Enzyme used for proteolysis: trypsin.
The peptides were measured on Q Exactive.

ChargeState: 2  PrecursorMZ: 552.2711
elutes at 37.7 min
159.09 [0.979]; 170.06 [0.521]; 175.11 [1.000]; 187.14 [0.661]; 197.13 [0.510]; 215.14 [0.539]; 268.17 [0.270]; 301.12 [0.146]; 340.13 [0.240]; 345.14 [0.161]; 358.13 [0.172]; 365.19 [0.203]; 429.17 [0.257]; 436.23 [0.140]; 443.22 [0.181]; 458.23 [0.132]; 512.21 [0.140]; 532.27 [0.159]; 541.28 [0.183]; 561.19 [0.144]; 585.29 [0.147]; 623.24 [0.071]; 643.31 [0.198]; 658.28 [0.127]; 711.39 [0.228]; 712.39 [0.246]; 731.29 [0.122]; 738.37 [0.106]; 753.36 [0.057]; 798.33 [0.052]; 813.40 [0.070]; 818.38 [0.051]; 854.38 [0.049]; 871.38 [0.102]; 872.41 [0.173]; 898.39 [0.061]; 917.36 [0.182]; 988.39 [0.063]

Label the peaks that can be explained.
175.11 = y2 +GV | 215.14 = b2 +IT | 458.23 = b5 +AGD | 643.31 = b7 +GQ | 872.41 = b9 +QT | 443.22 = y5-H2O | 871.38 = y10-H2O | 197.13 = b2-H2O | 268.17 = b3-H2O | 753.36 = b8-H2O | 187.14 = a2 | 345.14 = TAGD internal | 358.13 = GDGQ internal | 429.17 = DGQQ internal

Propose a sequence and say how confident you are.
ITAGDGQQTGGV
Probability correct: 99%

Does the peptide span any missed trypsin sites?
There are none.